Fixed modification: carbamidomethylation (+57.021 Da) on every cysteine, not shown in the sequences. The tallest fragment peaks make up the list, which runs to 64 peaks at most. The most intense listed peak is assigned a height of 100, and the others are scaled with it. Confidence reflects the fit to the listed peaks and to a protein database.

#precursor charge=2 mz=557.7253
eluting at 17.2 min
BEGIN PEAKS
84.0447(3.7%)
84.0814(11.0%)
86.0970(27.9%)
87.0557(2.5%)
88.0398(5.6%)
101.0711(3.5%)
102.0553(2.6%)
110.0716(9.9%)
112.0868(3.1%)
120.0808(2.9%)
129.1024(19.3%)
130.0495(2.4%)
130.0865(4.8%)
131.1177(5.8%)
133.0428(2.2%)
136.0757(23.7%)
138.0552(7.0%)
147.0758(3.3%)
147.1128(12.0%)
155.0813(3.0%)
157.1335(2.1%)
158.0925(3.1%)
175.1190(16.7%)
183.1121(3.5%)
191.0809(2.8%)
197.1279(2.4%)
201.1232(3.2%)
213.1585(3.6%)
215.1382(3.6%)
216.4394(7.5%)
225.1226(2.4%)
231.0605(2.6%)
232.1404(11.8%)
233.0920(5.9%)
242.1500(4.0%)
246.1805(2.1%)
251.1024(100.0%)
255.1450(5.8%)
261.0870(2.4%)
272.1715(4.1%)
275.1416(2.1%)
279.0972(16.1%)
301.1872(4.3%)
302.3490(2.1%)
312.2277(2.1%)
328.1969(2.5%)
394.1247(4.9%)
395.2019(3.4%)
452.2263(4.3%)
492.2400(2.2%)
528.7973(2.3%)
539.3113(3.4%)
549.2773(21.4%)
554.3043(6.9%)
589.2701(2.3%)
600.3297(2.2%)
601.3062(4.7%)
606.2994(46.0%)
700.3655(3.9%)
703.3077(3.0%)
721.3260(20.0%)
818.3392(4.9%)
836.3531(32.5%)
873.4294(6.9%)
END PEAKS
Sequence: DYDDGPGYGR
Assignment confidence: 0.99
Modifications: none | Chemical formula: C47H63N13O19 | Theoretical neutral mass: 1113.4363 Da | Precursor error: -0.2 ppm | Intensity explained: 60% | Bond coverage: 8 of 9 | Taxon: Giardia duodenalis
Peak assignments: y1 at 175.1190; y2 at 232.1404; y3 at 395.2019; y4 at 452.2263; y5 at 549.2773; y5^2 at 275.1416; y6 at 606.2994; y7 at 721.3260; y8 at 836.3531; b2 at 279.0972; b3 at 394.1247; y1-NH3 at 158.0925; y6-NH3 at 589.2701; y8-H2O at 818.3392; b2-H2O at 261.0870; a1 at 88.0398; a2 at 251.1024; internal GP at 155.0813; internal DD at 231.0605; imm. R-NH3 at 112.0868; imm. Y at 136.0757

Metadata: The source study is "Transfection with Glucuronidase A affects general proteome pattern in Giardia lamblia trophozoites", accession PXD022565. This sample is of Giardia duodenalis assemblage B origin. Sample conditions: strain: WBC6; material: trophozoites; genotype: wild type (untransfected); medium: modified TYI-S-33. Digest: trypsin. The peptide ions were fragmented by HCD; the mass spectrometer was Q Exactive HF.